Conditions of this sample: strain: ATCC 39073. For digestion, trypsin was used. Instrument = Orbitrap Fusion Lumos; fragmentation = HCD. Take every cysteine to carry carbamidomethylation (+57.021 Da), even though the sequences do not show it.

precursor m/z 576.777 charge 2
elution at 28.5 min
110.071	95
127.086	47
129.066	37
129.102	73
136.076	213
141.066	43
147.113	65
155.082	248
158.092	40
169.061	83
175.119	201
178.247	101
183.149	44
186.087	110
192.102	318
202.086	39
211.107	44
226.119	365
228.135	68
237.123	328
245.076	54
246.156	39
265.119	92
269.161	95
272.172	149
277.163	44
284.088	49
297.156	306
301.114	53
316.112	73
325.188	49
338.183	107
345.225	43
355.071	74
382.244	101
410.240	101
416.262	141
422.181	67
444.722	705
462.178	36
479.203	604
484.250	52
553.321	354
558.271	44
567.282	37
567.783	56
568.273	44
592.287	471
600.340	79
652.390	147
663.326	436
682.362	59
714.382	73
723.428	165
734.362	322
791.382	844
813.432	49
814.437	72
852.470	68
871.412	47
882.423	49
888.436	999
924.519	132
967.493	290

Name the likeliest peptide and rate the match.
YTPGAALGSCR
Assignment confidence: 99%

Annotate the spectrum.
  127.086 internal-PG-28
  129.066 internal-GA
  136.076 imm Y
  155.082 internal-PG
  158.092 y1-17
  175.119 y1
  226.119 internal-PGA
  237.123 a2
  265.119 b2
  297.156 internal-PGAA
  410.240 internal-PGAAL
  422.181 y3
  444.722 y9^2+
  462.178 y4-17
  479.203 y4
  592.287 y5
  663.326 y6
  734.362 y7
  791.382 y8
  871.412 y9-17
  888.436 y9

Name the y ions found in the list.
y1, y3, y4, y5, y6, y7, y8 and y9.

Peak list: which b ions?
b2.

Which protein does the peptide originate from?
Pyrophosphate--fructose 6-phosphate 1-phosphotransferase (pfp, Q2RJ41), residues 69 to 79; number of other genes with the same peptide: 1.

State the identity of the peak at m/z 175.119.
m/z 175.119 corresponds to y1, i.e. the last residue (R), charge 1+.